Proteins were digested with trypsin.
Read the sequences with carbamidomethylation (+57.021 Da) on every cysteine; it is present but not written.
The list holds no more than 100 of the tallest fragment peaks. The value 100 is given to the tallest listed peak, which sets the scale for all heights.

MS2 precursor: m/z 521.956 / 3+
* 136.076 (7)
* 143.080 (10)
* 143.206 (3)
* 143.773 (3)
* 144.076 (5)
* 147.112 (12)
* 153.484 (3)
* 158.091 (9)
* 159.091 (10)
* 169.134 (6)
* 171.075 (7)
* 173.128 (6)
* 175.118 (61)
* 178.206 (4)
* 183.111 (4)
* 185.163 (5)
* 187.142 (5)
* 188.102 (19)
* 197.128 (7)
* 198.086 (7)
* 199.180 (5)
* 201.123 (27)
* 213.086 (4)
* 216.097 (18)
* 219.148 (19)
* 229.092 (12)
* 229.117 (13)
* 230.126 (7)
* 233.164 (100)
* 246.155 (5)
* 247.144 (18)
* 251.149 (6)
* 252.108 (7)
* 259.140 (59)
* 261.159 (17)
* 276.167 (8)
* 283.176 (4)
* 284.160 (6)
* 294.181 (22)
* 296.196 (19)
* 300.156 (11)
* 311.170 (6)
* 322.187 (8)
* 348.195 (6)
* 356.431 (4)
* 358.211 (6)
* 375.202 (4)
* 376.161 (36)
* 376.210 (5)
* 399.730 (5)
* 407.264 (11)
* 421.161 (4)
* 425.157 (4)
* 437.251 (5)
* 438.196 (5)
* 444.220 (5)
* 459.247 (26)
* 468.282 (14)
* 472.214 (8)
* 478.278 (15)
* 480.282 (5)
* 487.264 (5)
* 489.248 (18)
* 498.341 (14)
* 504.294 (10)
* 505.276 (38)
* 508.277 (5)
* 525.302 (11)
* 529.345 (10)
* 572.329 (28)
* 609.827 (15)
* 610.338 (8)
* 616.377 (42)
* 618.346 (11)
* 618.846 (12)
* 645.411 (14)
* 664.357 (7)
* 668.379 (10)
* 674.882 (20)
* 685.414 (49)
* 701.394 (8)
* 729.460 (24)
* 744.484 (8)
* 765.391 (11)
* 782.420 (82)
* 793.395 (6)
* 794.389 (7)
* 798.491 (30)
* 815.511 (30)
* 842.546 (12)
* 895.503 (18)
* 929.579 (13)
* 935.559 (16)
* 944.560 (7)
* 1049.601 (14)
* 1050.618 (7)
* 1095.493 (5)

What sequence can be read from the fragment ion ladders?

The neutral mass of the precursor (m/z 521.956, 3+) is 1562.846 Da.

y series, reading in from the C-terminus, initial value water plus a proton (19.018):
y1 175.118: +156.100 = R
y2 322.187: +147.069 = F
y3 459.247: +137.060 = H
y4 572.329: +113.082 = L/I
y5 685.414: +113.085 = L/I
y6 798.491: +113.077 = L/I
y7 935.559: +137.068 = H
y8 1049.601: +114.042 = N
Taking the last y ion from MH+ leaves 514.25 = unidentified residues

Combined: <gap 514.25>NHLLLHFR. These steps give only the mass of each gap. Leu and Ile weigh the same, so both are written L.

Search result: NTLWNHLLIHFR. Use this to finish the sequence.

514.25 Da is NTLW, whose residues add up to 514.254.
Calculated mass 1562.847 Da; observed 1562.846 Da.

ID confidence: firm
Assigned peaks:
158.091,y1-17
159.091,imm. W
175.118,y1
188.102,a2
198.086,b2-18
216.097,b2
230.126,y3^2
311.170,b3-18
322.187,y2
459.247,y3
468.282,y7^2
478.278,int. NHLL
525.302,y8^2
572.329,y4
609.827,y9-17^2
618.346,y9^2
618.846,y9^2 13C
668.379,y5-17
674.882,y10^2
685.414,y5
798.491,y6
935.559,y7
1049.601,y8
Apparently also in the isolation window: LSLISGIIAR/2 at m/z 521.84, with b2 201.123, y2 246.155, y5 529.345, y6 616.377, y7 729.460, y8 842.546, y9 929.579